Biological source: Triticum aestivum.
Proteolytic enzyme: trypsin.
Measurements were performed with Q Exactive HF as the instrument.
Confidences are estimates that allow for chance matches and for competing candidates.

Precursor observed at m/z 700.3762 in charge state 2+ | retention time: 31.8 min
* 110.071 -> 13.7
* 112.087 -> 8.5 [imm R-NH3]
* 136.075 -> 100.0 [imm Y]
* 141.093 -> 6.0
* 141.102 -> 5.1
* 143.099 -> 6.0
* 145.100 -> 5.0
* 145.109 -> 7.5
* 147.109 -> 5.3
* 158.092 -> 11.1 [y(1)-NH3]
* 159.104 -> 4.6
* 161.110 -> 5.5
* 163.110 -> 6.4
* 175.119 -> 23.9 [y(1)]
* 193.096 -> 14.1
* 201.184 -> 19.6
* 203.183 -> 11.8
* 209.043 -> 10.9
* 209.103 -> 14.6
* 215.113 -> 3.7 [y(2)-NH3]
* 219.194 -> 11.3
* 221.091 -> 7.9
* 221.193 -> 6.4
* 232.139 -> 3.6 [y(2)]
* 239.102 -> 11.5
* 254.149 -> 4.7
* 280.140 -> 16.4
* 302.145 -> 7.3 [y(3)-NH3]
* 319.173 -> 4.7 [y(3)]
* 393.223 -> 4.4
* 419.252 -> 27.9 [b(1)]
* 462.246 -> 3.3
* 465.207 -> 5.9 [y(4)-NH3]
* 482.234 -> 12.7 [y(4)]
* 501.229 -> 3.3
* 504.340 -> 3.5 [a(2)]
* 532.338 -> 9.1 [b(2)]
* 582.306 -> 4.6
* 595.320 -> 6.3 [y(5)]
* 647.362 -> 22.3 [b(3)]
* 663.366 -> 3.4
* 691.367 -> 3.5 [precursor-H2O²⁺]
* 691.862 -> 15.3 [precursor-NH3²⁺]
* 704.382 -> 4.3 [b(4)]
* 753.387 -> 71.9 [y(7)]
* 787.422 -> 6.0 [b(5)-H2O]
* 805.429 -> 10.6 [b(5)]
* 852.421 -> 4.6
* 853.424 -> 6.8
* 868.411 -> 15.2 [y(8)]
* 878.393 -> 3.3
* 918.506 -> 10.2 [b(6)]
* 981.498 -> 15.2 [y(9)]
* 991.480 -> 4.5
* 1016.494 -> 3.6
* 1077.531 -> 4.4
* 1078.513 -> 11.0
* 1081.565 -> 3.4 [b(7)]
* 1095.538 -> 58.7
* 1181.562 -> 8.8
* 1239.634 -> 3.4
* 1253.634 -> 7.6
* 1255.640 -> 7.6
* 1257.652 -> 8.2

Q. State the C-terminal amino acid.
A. R, arginine.

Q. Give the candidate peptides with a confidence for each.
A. (itraq8)-NLDGTLYSGR
Match probability: 99%

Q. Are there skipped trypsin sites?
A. It has none.

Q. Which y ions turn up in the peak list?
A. y1, y2, y3, y4, y5, y7, y8 and y9.

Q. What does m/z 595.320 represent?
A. The ion at m/z 595.320 is y(5), corresponding to the last 5 residues (LYSGR), charge 1+.